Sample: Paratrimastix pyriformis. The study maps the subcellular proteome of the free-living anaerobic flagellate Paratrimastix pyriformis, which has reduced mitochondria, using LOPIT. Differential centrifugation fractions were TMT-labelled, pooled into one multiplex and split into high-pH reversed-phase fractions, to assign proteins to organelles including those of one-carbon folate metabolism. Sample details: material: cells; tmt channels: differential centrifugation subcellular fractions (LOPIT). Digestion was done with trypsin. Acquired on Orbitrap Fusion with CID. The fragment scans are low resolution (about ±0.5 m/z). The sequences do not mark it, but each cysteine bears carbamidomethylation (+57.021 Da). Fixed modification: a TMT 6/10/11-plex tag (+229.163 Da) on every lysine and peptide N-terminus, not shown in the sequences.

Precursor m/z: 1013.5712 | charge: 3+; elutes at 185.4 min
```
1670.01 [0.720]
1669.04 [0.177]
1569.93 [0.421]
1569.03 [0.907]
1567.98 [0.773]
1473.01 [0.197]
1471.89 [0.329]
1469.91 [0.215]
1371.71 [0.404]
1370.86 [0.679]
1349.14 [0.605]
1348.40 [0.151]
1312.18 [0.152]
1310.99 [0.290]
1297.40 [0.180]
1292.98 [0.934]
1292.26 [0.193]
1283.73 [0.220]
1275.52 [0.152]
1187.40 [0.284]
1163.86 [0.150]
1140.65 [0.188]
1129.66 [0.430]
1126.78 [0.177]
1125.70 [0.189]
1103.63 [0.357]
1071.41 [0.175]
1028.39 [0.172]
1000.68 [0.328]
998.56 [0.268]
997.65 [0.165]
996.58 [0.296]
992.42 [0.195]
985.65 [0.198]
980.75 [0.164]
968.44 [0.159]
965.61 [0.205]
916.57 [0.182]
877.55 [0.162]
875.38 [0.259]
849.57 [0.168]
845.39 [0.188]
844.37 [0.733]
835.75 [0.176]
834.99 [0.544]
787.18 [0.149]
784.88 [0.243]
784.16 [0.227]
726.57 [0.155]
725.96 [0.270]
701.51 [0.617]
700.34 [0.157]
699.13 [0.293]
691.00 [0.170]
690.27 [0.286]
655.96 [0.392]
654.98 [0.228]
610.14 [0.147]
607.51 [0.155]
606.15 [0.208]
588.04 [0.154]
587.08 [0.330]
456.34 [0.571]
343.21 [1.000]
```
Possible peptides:
* NLLMPLTQAVSAVTPSAASLGSLMLPAR (confidence 90%)
Modified residues: only the fixed ones; Precursor mass error: +1.5 ppm; Intensity explained: 44%; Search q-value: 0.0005; Cleavage: one end was not made by the enzyme
What each peak is: y3 (343.21) | y4 (456.34) | b10(2+) (655.96) | b4 (701.51) | b14(2+) (834.99) | y8 (844.37) | y8+i (845.39) | b18(2+) (998.56) | b8 (1140.65) | y27(2+) (1348.40) | b25(2+) (1349.14) | y14 (1370.86) | y14+i (1371.71) | y15 (1471.89) | y15+i (1473.01) | b13 (1567.98) | b13+i (1569.03) | b14 (1669.04)